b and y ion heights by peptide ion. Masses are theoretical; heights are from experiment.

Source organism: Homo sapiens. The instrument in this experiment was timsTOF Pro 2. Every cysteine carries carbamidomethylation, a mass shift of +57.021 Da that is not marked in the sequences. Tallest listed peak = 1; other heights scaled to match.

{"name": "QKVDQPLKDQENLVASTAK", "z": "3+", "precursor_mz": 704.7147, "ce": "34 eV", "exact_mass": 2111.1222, "masses": [406.230, 471.256, 477.267, 576.335, 599.315, 757.415, 803.462, 878.957, 928.492, 937.547, 1060.563, 1303.685], "heights": [1.000, 0.438, 0.408, 0.421, 0.413, 0.767, 0.371, 0.350, 0.508, 0.788, 0.387, 0.333], "assignment": ["y4", "b4", "y5", "y6", "b5", "y14^2+", "y8", "y16^2+", "y17^2+", "b8", "y10", "y12"]}

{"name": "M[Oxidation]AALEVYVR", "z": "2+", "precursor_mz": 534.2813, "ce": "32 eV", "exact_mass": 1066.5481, "masses": [219.080, 274.187, 290.117, 403.201, 437.251, 532.244, 536.319, 631.312, 665.362, 778.446, 794.375, 849.483, 920.520], "heights": [0.348, 0.046, 0.190, 0.086, 0.423, 0.162, 0.601, 0.062, 1.000, 0.703, 0.036, 0.854, 0.396], "assignment": ["b2", "y2", "b3", "b4", "y3", "b5", "y4", "b6", "y5", "y6", "b7", "y7", "y8"]}

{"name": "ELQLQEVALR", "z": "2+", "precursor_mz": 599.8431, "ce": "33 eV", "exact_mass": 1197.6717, "masses": [288.203, 359.240, 371.193, 458.309, 484.277, 587.351, 715.410, 741.378, 828.494, 840.446, 956.552], "heights": [0.530, 0.244, 0.590, 0.374, 0.166, 1.000, 0.834, 0.202, 0.603, 0.232, 0.259], "assignment": ["y2", "y3", "b3", "y4", "b4", "y5", "y6", "b6", "y7", "b7", "y8"]}

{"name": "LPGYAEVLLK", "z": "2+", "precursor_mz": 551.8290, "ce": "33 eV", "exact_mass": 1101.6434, "masses": [260.197, 373.281, 431.229, 472.349, 502.266, 601.392, 631.309, 672.429, 730.377, 835.492, 843.461, 892.514, 989.567], "heights": [0.476, 0.380, 0.196, 0.348, 0.196, 0.611, 0.429, 0.508, 0.614, 0.617, 0.201, 1.000, 0.601], "assignment": ["y2", "y3", "b4", "y4", "b5", "y5", "b6", "y6", "b7", "y7", "b8", "y8", "y9"]}

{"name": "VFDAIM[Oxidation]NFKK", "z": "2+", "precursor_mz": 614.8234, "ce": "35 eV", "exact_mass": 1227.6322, "masses": [247.144, 275.208, 362.171, 422.276, 433.208, 536.319, 683.354, 796.439, 807.371, 867.476, 954.439, 982.503, 1129.571], "heights": [0.123, 0.451, 0.442, 0.279, 0.322, 0.270, 1.000, 0.236, 0.359, 0.463, 0.138, 0.746, 0.322], "assignment": ["b2", "y2", "b3", "y3", "b4", "y4", "y5", "y6", "b7", "y7", "b8", "y8", "y9"]}

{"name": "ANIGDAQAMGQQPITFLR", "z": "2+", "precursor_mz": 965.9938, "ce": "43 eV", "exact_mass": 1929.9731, "masses": [435.271, 536.319, 542.257, 649.403, 670.315, 741.353, 746.456, 872.393, 874.515, 929.415, 1059.595, 1190.635, 1261.672], "heights": [1.000, 0.467, 0.641, 0.551, 0.443, 0.575, 0.928, 0.826, 0.425, 0.946, 0.449, 0.683, 0.479], "assignment": ["y3", "y4", "b6", "y5", "b7", "b8", "y6", "b9", "y7", "b10", "y9", "y10", "y11"]}

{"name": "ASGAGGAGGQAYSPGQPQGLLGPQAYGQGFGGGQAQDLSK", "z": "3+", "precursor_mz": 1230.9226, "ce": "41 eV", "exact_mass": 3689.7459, "masses": [590.314, 714.317, 933.442, 960.474], "heights": [0.959, 0.959, 1.000, 0.306], "assignment": ["y5", "b10", "y19^2+", "y10"]}

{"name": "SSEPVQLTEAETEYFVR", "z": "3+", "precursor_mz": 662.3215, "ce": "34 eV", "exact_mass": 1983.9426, "masses": [401.167, 421.256, 472.230, 500.235, 584.319, 622.793, 628.294, 713.362, 741.378, 743.365, 814.409, 841.425, 842.425, 943.452, 949.463, 971.468, 1014.489, 1042.505, 1143.532, 1244.579], "heights": [0.782, 0.747, 0.371, 0.271, 0.894, 1.000, 0.588, 0.888, 0.571, 0.606, 0.629, 0.824, 0.553, 0.953, 0.712, 0.512, 0.465, 0.853, 0.418, 0.165], "assignment": ["b4", "y3", "y7^2+", "b5", "y4", "y10^2+", "b6", "y5", "b7", "y12^2+", "y6", "y14^2+", "b8", "y7", "y16^2+", "b9", "y8", "b10", "y9", "y10"]}

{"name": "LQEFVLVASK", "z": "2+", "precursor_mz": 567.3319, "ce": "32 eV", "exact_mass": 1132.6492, "masses": [242.150, 371.193, 404.250, 517.334, 616.403, 763.471, 892.514, 1020.572], "heights": [0.889, 1.000, 0.688, 0.688, 0.507, 0.910, 0.778, 0.486], "assignment": ["b2", "b3", "y4", "y5", "y6", "y7", "y8", "y9"]}

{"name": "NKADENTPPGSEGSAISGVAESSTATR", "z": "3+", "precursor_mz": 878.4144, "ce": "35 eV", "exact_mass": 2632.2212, "masses": [314.182, 347.204, 448.251, 535.283, 556.254, 620.776, 622.315, 672.295, 692.802, 728.321, 751.358, 773.342, 784.863, 805.387, 822.395, 828.379, 856.890, 906.424, 921.464, 930.950, 941.943, 978.485, 981.474, 1006.464, 1065.517, 1111.501, 1249.638, 1455.635], "heights": [0.407, 0.615, 0.467, 0.393, 0.619, 0.196, 0.382, 0.563, 0.656, 0.637, 0.967, 0.604, 0.493, 0.589, 0.585, 1.000, 0.844, 0.889, 0.519, 0.522, 0.615, 0.515, 0.411, 0.322, 0.452, 0.267, 0.433, 0.178], "assignment": ["b3", "y3", "y4", "y5", "b11^2+", "b12^2+", "y6", "b6", "b14^2+", "b15^2+", "y7", "b7", "b16^2+", "y17^2+", "y8", "b17^2+", "b18^2+", "b19^2+", "y9", "y20^2+", "b20^2+", "y10", "y21^2+", "b21^2+", "y11", "b11", "y13", "b15"]}

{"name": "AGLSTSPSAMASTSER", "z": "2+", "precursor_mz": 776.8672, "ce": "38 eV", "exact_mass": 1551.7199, "masses": [329.182, 430.230, 492.241, 517.262, 579.273, 650.310, 772.384, 781.351, 939.420, 1036.473, 1123.505, 1224.552, 1424.669], "heights": [1.000, 0.654, 0.683, 0.410, 0.483, 0.375, 0.346, 0.556, 0.478, 0.478, 0.941, 0.366, 0.512], "assignment": ["b4", "b5", "y4", "b6", "y5", "y6", "b9", "y7", "y9", "y10", "y11", "y12", "y14"]}

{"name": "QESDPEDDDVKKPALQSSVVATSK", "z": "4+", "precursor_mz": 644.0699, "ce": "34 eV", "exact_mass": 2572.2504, "masses": [234.145, 258.108, 335.193, 406.230, 453.748, 460.167, 505.298, 557.220, 594.335, 604.366, 658.383, 686.263, 691.398, 722.430, 778.430, 801.290, 886.991, 906.489, 944.505, 1009.026, 1019.573, 1057.552, 1187.663, 1315.758], "heights": [0.530, 0.663, 0.522, 0.896, 0.683, 0.458, 1.000, 0.377, 0.932, 0.948, 0.739, 0.438, 0.646, 0.506, 0.707, 0.349, 0.912, 0.562, 0.650, 0.474, 0.349, 0.490, 0.365, 0.365], "assignment": ["y2", "b2", "y3", "y4", "y9^2+", "b4", "y5", "b5", "y12^2+", "y6", "y13^2+", "b6", "y7", "y14^2+", "y8", "b7", "y17^2+", "y9", "y18^2+", "y19^2+", "y10", "y20^2+", "y12", "y13"]}